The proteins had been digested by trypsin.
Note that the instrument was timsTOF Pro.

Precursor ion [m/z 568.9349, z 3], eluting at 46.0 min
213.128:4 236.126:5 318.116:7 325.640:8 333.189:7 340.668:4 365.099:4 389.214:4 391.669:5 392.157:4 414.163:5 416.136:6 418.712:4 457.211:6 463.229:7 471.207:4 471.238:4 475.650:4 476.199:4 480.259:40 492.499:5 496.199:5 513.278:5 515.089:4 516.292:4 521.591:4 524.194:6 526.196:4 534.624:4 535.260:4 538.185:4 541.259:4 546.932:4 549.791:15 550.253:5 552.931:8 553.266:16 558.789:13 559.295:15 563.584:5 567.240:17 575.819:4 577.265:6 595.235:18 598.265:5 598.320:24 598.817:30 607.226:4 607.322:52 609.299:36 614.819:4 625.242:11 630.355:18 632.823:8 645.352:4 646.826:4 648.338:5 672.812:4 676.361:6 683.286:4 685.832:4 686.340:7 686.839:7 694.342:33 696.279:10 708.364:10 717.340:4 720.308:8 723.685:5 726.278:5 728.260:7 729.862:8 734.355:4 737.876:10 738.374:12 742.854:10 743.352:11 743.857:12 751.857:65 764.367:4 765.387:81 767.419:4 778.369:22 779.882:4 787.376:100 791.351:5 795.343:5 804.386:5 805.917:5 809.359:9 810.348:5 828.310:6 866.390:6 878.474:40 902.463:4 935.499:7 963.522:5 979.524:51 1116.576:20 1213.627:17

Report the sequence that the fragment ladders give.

The precursor m/z of 568.9349 at charge 3+ translates to a neutral mass of 1703.783 Da.

y ions read from the C-terminal end; the starting point is water plus a proton (19.018):
y(n) 333.189: +314.171 = maybe K + W; order not shown
y(n) 480.259: +147.070 = F
y(n) 609.299: +129.040 = E
y(n) 708.364: +99.065 = V
y(n) 765.387: +57.023 = G
y(n) 878.474: +113.087 = L/I
y(n) 979.524: +101.050 = T
y(n) 1116.576: +137.052 = H
y(n) 1213.627: +97.051 = P
Between the last y ion and the whole peptide (MH+): 491.16 = an unread stretch

b fragments, read from the N-terminus, starting with one proton (1.007):
b(n) 318.116: +317.109 = maybe M + W; order not shown
b(n) 726.278: +408.162 = an unread stretch

The complement of y 1213.627 lies 174.05 from b 318.116: C(+71.04)

Together the steps give [317.109 Da]C[Propionamide]PHTLGVEF[314.171 Da], with each open stretch written as its mass. Each L may be isoleucine.

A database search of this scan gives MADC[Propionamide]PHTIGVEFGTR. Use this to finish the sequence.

317.109 Da is MAD, whose residues add up to 317.105.
314.171 Da is GTR, whose residues add up to 314.170.
Whole peptide: calculated 1703.776 Da, measured 1703.783.

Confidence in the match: 0.99
Marked peaks: 318.116 b3, 333.189 y3, 414.163 b7²⁺, 463.229 y4-NH3, 480.259 y4, 524.194 int DC[Propionamide]PH, 549.791 y10-H2O²⁺, 558.789 y10²⁺, 559.295 y10²⁺ M+1, 598.320 y11-H2O²⁺, 598.817 y11-NH3²⁺, 607.322 y11²⁺, 609.299 y5, 685.832 y12-NH3²⁺, 694.342 y12²⁺, 708.364 y6, 726.278 b6, 742.854 y13-H2O²⁺, 743.352 y13-NH3²⁺, 743.857 y13-NH3²⁺ M+1, 751.857 y13²⁺, 765.387 y7, 778.369 y14-H2O²⁺, 787.376 y14²⁺, 878.474 y8, 979.524 y9, 1116.576 y10, 1213.627 y11